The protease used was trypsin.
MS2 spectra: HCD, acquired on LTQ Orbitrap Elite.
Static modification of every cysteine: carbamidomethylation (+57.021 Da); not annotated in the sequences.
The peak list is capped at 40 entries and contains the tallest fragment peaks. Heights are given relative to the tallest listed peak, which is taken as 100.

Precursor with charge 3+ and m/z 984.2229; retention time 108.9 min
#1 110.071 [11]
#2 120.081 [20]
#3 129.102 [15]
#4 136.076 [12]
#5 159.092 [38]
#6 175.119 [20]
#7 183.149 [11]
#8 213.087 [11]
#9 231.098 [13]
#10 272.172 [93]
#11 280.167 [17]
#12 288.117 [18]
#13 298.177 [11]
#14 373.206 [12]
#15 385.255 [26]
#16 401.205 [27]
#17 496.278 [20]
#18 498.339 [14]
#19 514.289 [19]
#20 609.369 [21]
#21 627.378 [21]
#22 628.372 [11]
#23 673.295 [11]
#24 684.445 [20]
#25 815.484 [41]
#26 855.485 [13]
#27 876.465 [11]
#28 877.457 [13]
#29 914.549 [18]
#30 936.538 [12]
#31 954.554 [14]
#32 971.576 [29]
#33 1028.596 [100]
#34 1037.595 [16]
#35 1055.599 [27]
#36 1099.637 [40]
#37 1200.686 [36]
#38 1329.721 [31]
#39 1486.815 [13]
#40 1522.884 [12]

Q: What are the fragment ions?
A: 175.119 -> y1; 272.172 -> y2; 385.255 -> y3; 498.339 -> y4; 684.445 -> y6; 815.484 -> y7; 914.549 -> y8; 971.576 -> y9; 1028.596 -> y10; 1099.637 -> y11; 1200.686 -> y12; 1329.721 -> y13; 231.098 -> b2; 288.117 -> b3; 401.205 -> b4; 514.289 -> b5; 627.378 -> b6; 855.485 -> b8; 954.554 -> b9; 1055.599 -> b10; 1522.884 -> b15; 213.087 -> b2-18; 496.278 -> b5-18; 609.369 -> b6-18; 936.538 -> b9-18; 1037.595 -> b10-18; 280.167 -> int(VTP-18); 298.177 -> int(VTP)

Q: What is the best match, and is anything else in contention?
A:
1. TEGLLLLDVTPLSLGVETAGGVMSVLIPR - 99%

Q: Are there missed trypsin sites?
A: Count: 0.

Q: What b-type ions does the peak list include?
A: b2, b3, b4, b5, b6, b8, b9, b10 and b15.

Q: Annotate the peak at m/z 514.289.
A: m/z 514.289 = b5; the first 5 residues (TEGLL), charge 1+.

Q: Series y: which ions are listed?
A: y1, y2, y3, y4, y6, y7, y8, y9, y10, y11, y12 and y13.